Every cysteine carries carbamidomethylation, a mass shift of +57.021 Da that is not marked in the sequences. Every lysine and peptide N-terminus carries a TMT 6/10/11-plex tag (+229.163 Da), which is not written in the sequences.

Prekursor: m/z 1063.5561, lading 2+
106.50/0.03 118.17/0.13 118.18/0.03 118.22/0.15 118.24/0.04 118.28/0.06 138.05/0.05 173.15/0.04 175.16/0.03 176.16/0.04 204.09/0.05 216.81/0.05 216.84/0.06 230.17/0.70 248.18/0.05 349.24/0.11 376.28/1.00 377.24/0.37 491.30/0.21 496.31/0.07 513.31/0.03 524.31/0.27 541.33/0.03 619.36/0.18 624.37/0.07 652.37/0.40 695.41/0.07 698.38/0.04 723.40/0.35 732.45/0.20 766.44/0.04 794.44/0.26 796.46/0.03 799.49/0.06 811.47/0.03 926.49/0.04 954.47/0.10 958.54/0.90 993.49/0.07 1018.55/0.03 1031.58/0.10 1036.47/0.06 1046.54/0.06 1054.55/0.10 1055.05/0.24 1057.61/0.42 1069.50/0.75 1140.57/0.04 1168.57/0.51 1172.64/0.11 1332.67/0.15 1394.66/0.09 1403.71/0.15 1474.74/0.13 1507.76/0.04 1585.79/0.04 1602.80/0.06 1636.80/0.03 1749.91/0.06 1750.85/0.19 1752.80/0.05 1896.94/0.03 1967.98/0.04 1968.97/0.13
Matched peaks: y1 +K (376.28), y2 +D (491.30), y3 +Q (619.36), y4 +L (732.45), y6 +PE (958.54), y7 +V (1057.61), y8 +D (1172.64), y9 +C (1332.67), y10 +A (1403.71), y11 +A (1474.74), y12 +Q (1602.80), b1 +F (377.24), b2 +F (524.31), b3 +Q (652.37), b4 +A (723.40), b5 +A (794.44), b6 +C (954.47), b7 +D (1069.50), b8 +V (1168.57), b10 +PE (1394.66), b11 +L (1507.76), y12-NH3 (1585.79), a1 (349.24), a2 (496.31), a3 (624.37), a4 (695.41), a8 (1140.57), p-H2O^2 (1054.55), p-NH3^2 (1055.05), cleaved tag (230.17)
Candidates:
- FFQAACDVPELQDK - confident
Mods: only the fixed ones
Chemical formula: C90[13C]8H150N20[15N]2O28S
Error: +2.7 ppm
Intensity explained: 80%
Bonds covered: 12 of 13
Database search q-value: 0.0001

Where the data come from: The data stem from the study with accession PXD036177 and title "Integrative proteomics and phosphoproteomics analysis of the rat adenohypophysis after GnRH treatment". Sample: Rattus norvegicus. Experimental condition: material: adenohypophysis; multiplexed conditions: negative control and GnRH (gonadorelin) treated. The peptides result from digestion with trypsin. The mass spectrometer used was Q Exactive HF, with HCD as the fragmentation method.